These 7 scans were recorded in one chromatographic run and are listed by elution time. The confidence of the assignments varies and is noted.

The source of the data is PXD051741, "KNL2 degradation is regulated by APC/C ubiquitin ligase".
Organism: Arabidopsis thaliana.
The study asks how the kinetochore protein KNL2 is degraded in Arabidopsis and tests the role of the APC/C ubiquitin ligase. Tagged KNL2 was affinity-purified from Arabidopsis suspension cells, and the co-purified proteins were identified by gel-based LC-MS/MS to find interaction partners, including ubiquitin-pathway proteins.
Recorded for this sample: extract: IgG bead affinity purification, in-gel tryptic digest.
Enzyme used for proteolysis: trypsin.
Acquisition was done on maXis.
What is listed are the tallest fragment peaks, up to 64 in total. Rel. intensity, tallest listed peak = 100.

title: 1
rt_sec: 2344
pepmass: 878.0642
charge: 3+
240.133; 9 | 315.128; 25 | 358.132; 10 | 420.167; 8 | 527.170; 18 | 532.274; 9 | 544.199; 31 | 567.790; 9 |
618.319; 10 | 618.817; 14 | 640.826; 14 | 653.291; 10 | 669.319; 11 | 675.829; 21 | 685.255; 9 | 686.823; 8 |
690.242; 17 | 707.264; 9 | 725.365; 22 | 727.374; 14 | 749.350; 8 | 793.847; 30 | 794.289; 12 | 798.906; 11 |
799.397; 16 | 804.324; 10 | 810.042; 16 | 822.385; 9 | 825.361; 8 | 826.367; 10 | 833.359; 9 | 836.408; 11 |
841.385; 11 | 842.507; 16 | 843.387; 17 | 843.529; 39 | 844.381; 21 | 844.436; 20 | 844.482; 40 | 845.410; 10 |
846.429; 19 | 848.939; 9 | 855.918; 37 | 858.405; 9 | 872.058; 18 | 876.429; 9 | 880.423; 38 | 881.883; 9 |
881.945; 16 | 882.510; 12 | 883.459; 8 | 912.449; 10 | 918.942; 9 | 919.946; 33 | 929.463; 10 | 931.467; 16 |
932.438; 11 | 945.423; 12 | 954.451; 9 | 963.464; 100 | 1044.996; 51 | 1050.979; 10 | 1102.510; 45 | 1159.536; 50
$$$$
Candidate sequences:
1. GEQNDYSQNFVDTGM[Oxidation]RPQNFIR, probability 99%
Modifications: oxidation on M15; Molecular formula: C111H166N34O39S; Measured neutral mass: 2631.171 Da
Fragment assignments: 315.13: b3; 358.13: int QND; 527.17: b5-NH3; 544.20: b5; 567.79: y9++; 618.32: y10++; 618.82: y10++ isotope; 675.83: y11++; 690.24: b6-NH3; 707.26: b6; 725.37: y12++; 794.29: b7; 798.91: y13++; 855.92: y14++; 872.06: prec-H2O+++; 919.95: y15++; 931.47: y16-CH4SO++; 954.45: y16-H2O++; 963.46: y16++; 1045.00: y17++; 1102.51: y18++; 1159.54: y19++

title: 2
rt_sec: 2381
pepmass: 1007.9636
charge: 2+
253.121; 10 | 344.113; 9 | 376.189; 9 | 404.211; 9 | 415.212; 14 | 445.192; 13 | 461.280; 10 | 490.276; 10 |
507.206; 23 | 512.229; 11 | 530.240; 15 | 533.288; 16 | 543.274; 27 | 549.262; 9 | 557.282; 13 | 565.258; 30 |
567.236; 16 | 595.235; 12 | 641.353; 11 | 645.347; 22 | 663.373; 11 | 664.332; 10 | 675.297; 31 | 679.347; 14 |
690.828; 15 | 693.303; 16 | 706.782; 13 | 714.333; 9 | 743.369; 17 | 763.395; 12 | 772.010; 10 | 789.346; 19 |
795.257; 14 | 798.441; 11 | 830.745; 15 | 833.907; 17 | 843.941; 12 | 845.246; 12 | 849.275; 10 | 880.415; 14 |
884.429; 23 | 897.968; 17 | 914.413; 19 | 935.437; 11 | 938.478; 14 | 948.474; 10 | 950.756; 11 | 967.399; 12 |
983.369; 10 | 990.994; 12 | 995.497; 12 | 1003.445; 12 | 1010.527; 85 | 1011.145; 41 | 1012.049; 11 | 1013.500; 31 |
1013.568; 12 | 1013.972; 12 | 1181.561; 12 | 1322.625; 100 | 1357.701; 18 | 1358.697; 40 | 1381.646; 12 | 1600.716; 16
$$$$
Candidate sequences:
1. VSVEDYPTENFSNVSAEK, probability 90%
Modifications: none; Molecular formula: C87H131N21O34; Measured neutral mass: 2013.913 Da
Fragment assignments: 415.21: b4; 507.21: int VEDY; 512.23: b5-H2O; 530.24: b5; 533.29: y5; 675.30: b6-H2O; 693.30: b6; 995.50: y9; 1322.63: y12; 1600.72: y14

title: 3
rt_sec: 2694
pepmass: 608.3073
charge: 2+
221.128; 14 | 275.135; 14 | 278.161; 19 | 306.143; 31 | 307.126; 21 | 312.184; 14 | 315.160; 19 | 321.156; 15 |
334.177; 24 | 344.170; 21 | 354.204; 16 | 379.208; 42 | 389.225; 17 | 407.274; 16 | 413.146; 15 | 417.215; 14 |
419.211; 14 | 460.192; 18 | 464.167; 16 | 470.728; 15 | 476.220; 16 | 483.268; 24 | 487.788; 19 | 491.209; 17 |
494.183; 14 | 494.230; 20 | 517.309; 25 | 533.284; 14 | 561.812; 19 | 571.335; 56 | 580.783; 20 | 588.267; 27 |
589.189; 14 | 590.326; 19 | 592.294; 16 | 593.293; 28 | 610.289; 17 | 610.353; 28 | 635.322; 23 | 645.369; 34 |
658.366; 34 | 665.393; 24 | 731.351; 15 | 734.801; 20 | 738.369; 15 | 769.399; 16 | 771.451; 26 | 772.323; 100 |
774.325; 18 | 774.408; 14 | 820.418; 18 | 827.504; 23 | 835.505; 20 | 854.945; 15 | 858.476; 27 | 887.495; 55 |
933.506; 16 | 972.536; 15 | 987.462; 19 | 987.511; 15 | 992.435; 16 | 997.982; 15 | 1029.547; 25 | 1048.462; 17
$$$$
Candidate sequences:
1. DAGNSLSPLWR, probability 90%
Modifications: none; Molecular formula: C53H82N16O17; Measured neutral mass: 1214.600 Da
Fragment assignments: 344.17: y2-NH3; 571.34: y4; 658.37: y5; 771.45: y6; 858.48: y7; 1029.55: y9

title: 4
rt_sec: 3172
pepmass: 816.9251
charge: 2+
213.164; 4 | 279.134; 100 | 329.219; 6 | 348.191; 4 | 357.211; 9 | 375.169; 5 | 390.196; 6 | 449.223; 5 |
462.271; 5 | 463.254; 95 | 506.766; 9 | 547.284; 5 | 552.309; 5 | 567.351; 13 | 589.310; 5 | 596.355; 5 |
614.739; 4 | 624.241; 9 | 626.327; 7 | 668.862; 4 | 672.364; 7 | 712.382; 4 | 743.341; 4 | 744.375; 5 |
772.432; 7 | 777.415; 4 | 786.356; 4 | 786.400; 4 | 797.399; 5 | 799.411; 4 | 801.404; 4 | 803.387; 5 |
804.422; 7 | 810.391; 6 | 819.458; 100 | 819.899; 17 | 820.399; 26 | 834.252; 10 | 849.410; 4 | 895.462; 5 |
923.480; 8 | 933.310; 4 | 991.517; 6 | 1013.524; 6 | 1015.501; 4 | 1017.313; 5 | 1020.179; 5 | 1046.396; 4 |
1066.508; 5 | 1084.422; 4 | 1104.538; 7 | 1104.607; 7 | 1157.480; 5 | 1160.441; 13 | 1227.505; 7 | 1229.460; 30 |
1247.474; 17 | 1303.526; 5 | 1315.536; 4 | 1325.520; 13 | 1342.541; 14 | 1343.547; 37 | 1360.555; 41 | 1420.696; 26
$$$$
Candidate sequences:
1. IVSGSDDLSVIVWDK, probability 60%
Measured neutral mass: 1631.836 Da
Fragment assignments: 213.16: b2; 329.22: a4; 357.21: b4; 547.28: y4; 1420.70: y13

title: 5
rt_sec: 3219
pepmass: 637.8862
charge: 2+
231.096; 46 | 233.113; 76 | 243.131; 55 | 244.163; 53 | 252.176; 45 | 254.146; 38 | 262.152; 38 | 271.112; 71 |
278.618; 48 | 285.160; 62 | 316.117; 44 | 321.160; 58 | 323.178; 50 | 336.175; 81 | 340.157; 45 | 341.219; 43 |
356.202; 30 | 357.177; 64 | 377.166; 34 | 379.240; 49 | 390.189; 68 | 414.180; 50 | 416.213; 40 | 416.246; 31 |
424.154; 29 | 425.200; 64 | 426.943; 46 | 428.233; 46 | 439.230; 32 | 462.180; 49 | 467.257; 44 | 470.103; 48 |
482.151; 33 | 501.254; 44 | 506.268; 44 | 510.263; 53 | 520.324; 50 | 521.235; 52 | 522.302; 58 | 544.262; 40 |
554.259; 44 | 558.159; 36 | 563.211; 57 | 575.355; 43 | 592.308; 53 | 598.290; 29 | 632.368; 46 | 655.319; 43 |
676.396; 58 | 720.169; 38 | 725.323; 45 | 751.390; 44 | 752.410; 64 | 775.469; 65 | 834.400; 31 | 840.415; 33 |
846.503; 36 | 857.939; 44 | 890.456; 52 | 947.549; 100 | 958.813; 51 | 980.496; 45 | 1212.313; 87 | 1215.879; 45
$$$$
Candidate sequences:
1. TLLTAVTSISLR, probability 90%
Modifications: none; Molecular formula: C56H103N15O18; Measured neutral mass: 1273.758 Da
Fragment assignments: 522.30: y10-NH3++; 575.36: y5; 676.40: y6; 775.47: y7; 846.50: y8; 947.55: y9

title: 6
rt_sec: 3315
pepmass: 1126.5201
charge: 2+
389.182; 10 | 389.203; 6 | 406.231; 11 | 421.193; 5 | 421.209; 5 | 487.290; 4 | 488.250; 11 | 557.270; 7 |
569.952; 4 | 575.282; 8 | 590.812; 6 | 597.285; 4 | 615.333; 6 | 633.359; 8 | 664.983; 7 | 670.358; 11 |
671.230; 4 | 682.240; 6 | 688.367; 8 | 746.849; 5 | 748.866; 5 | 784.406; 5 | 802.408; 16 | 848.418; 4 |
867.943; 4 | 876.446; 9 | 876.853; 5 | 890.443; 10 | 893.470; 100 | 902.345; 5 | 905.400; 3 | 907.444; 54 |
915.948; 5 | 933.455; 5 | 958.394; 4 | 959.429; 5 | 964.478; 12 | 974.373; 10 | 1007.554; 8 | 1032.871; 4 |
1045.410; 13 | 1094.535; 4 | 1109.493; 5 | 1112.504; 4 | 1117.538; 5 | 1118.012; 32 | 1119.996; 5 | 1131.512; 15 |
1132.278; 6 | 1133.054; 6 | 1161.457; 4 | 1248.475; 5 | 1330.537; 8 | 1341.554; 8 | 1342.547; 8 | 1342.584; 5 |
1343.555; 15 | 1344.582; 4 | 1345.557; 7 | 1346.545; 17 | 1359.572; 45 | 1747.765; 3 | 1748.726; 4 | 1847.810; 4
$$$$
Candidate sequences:
1. KEMTM[Oxidation]PQEIQSNMLSSPER, probability 70%
2. KEM[Oxidation]TMPQEIQSNMLSSPER, probability 20%
The doubt is over which residue is modified.
Measured neutral mass: 2251.026 Da
Fragment assignments for the first candidate: 488.25: y4; 557.27: y5-H2O; 575.28: y5; 670.36: y6-H2O; 688.37: y6; 933.46: y8; 1094.54: prec-CH4SO++; 1118.01: prec-NH3++; 1131.51: y10-NH3

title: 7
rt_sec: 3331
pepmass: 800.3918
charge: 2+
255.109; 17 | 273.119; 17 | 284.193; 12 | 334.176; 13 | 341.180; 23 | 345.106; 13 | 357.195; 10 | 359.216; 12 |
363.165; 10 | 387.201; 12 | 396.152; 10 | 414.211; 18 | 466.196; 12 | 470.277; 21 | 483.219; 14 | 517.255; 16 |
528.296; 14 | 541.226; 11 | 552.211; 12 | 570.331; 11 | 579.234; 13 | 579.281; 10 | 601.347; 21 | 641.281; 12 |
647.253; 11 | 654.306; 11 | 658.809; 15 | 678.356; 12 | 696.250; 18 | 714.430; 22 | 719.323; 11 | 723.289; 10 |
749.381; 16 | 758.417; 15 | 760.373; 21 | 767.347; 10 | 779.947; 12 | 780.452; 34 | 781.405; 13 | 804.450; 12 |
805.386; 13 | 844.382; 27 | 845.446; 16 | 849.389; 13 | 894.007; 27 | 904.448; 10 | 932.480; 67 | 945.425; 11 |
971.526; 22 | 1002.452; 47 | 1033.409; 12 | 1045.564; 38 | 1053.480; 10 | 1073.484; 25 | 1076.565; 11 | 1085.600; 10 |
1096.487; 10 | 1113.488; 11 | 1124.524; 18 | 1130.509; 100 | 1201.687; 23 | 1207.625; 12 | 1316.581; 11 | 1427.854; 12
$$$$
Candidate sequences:
1. LGLWGAGTSFSDFNK, probability 90%
Modifications: none; Molecular formula: C74H106N18O22; Measured neutral mass: 1598.769 Da
Fragment assignments: 284.19: b3; 414.21: int GLWG; 470.28: b4; 658.81: y12++; 844.38: y7; 945.43: y8; 1002.45: y9; 1073.48: y10; 1113.49: y11-NH3; 1130.51: y11; 1316.58: y12